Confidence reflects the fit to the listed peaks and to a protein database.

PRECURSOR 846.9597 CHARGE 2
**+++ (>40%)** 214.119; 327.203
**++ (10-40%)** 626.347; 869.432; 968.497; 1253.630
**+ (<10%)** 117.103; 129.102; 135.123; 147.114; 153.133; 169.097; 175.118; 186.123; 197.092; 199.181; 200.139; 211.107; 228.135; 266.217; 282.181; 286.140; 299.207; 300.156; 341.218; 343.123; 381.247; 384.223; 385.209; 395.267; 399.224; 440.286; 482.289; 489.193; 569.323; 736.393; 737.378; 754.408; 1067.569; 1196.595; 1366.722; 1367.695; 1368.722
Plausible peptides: {"NVIEAVYNRLNPYK": "85%"}
Modified residues: none
Elemental formula: C77H121N21O22
Explained intensity: 58%
Bonds covered: 4 of 13
Protein's organism: Mus musculus
Neutral mass: 1691.905 Da
Residues the ladder does not order: N1-V2, E4-V6, Y7-Y13
Assigned peaks: {"y1-H2O": 129.102, "y1": 147.114, "a2": 186.123, "b2-NH3": 197.092, "internal LN-CO": 200.139, "b2": 214.119, "internal LN": 228.135, "a3": 299.207, "internal EAV": 300.156, "b3": 327.203, "b6": 626.347, "y8": 1067.569, "y11": 1366.722}

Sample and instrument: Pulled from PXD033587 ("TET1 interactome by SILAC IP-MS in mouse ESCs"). Sample from Mus musculus. The study asks whether TET1 has catalytic activity-independent functions at bivalent genes in mouse embryonic stem cells by mapping its protein interactome. FLAG-tagged TET1 immunoprecipitates were compared with empty-vector immunoprecipitates by SILAC, in two label-swapped biological replicates. Sample details: material: embryonic stem cells; silac mix: Tet1 FLAG IP (light) vs empty vector IP (heavy). The digest was prepared with trypsin. Instrument: LTQ Orbitrap Velos (fragmentation by HCD).